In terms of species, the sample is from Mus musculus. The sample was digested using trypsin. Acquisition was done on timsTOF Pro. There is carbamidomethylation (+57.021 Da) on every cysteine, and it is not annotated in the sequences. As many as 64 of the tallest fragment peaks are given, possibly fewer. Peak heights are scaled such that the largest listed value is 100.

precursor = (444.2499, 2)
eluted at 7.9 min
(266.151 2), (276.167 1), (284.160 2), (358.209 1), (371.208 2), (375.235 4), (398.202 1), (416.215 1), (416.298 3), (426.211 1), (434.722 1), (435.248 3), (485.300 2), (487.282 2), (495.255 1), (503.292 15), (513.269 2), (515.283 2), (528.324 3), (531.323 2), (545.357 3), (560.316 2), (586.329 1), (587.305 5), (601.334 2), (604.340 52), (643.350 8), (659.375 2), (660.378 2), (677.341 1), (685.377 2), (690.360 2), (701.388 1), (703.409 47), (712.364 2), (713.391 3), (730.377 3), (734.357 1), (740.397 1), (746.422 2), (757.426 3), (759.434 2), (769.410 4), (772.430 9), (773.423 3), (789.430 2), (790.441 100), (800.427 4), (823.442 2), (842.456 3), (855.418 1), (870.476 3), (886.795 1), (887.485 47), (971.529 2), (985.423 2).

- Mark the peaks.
  b3-H2O 266.151; y2 276.167; b3 284.160; y3-NH3 358.209; y3 375.235; internal SVTQ 416.215; precursor-H2O²⁺ 435.248; b5-H2O 495.255; y4 503.292; b5 513.269; y5-H2O 586.329; y5 604.340; y6 703.409; y7-H2O 772.430; y7 790.441

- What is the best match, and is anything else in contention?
  PSVTQVTR, 99%